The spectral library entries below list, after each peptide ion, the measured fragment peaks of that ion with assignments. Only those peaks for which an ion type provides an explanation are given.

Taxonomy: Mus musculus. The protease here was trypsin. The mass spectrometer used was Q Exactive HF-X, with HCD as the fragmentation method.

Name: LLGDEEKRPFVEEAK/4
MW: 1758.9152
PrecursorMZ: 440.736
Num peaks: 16
129.102 37 y1-H2O
130.086 17 y1-NH3
147.113 21 y1
199.180 22 a2
200.139 10 y2-H2O
201.123 27 y2-NH3
218.150 28 y2
476.235 4 y4
511.921 13 y13(3+)
552.317 8 y9(2+)
616.835 7 y10(2+)
681.355 100 y11(2+)
738.864 5 y12(2+)
739.365 5 y12(2+) iso1
767.381 19 y13(2+)
819.418 4 y7
Certainty: 99%